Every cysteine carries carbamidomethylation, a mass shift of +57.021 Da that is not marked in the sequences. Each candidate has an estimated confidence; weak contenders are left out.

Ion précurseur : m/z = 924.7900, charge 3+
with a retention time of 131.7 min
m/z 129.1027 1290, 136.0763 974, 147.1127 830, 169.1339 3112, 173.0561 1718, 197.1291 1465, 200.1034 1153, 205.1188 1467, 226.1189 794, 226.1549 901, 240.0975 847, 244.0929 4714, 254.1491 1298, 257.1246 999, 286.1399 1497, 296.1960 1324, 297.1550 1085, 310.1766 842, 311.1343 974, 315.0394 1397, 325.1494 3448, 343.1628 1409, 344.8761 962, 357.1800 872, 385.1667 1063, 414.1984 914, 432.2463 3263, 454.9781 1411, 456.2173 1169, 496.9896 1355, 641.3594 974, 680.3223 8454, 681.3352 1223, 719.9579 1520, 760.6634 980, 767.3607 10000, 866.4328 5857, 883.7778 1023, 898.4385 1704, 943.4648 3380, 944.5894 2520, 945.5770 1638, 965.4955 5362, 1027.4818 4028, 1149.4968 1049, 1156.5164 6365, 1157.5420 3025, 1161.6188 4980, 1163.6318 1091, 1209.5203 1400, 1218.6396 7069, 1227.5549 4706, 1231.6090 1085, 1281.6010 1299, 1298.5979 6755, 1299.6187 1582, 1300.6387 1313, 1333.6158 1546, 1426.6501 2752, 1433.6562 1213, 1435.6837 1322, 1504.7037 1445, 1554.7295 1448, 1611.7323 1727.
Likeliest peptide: [Carbamyl]-ELAQRQEEEAAQQGPVVVSPASDYK - 0.99
Mods: carbamylation on the N-terminus; Chemical formula: C117H186N34O44; Theoretical neutral mass: 2771.3362 Da; Precursor error: +4.3 ppm; Bonds covered: 17 of 24; Observed mass: 2771.348 Da; Stretches of unproven order: Q4-E7, P15-V16, P20-D23
Ion assignments: 129.1027 is y1-H2O, 136.0763 is immonium Y, 147.1127 is y1, 169.1339 is internal PV-CO, 173.0561 is b1, 197.1291 is internal PV, 200.1034 is internal AQ, 254.1491 is internal GPV, 257.1246 is internal QQ, 286.1399 is b2, 296.1960 is internal PVV, 310.1766 is y2, 343.1628 is internal SPAS, 357.1800 is b3, 680.3223 is y6, 767.3607 is y7, 866.4328 is y8, 898.4385 is b7, 965.4955 is y9, 1027.4818 is b8, 1156.5164 is b9, 1161.6188 is y11, 1218.6396 is y12, 1227.5549 is b10, 1298.5979 is b11, 1300.6387 is y24^2, 1426.6501 is b12, 1554.7295 is b13, 1611.7323 is b14

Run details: Species: Homo sapiens. Conditions of this sample: strain: HEK293T; material: cells; method: Q Exactive, data-dependent MS/MS. Proteolysis: trypsin. These are HCD spectra.